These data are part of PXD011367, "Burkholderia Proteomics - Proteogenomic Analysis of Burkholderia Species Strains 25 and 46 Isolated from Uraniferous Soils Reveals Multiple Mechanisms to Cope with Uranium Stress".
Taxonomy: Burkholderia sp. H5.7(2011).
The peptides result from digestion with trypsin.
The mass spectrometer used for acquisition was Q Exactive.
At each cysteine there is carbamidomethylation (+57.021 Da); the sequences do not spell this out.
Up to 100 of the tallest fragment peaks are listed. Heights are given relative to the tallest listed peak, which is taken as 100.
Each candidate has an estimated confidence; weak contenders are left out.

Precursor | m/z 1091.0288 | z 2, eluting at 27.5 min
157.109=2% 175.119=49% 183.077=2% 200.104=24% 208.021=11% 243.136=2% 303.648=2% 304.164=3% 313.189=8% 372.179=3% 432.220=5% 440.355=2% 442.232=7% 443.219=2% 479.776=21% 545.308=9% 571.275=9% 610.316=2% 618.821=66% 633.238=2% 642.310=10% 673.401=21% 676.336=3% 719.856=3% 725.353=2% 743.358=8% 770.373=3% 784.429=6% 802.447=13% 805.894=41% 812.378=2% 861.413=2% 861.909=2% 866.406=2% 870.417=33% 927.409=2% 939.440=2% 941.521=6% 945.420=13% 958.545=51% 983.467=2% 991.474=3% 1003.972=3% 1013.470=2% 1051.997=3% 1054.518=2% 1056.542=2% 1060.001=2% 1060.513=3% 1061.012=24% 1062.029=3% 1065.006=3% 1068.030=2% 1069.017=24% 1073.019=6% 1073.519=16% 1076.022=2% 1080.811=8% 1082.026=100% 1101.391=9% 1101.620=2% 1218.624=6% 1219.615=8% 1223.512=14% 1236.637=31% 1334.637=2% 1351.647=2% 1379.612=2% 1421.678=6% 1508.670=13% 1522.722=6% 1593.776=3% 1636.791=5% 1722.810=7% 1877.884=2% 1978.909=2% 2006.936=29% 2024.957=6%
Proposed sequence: AQIEEATSDYDREKLQER 0.99
Mods: none
Share of listed intensity explained: 79%
Backbone bonds with an ion: 15 of 17
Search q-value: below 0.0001
Measured neutral mass: 2180.043 Da
Order not shown by the fragments: A1-Q2, Y10-D11
Fragment ions: 175.119 -> y1 | 304.164 -> y2 | 432.220 -> y3 | 545.308 -> y4 | 673.401 -> y5 | 802.447 -> y6 | 958.545 -> y7 | 1236.637 -> y9 | 618.821 -> y9²⁺ | 676.336 -> y10²⁺ | 719.856 -> y11²⁺ | 770.373 -> y12²⁺ | 805.894 -> y13²⁺ | 870.417 -> y14²⁺ | 991.474 -> y16²⁺ | 200.104 -> b2 | 313.189 -> b3 | 442.232 -> b4 | 571.275 -> b5 | 642.310 -> b6 | 743.358 -> b7 | 945.420 -> b9 | 1223.512 -> b11 | 1379.612 -> b12 | 1508.670 -> b13 | 1877.884 -> b16 | 939.440 -> b16²⁺ | 2006.936 -> b17 | 1003.972 -> b17²⁺ | 157.109 -> y1-H2O | 784.429 -> y6-H2O | 941.521 -> y7-NH3 | 1056.542 -> y8-NH3 | 1218.624 -> y9-H2O | 1219.615 -> y9-NH3 | 610.316 -> y9-NH3²⁺ | 1334.637 -> y10-NH3 | 1421.678 -> y11-NH3 | 1522.722 -> y12-NH3 | 1722.810 -> y14-NH3 | 861.413 -> y14-H2O²⁺ | 861.909 -> y14-NH3²⁺ | 183.077 -> b2-NH3 | 725.353 -> b7-H2O | 812.378 -> b8-H2O | 927.409 -> b9-H2O | 866.406 -> b15-H2O²⁺ | 1082.026 -> precursor-H2O²⁺ | 243.136 -> internal IE | 372.179 -> internal IEE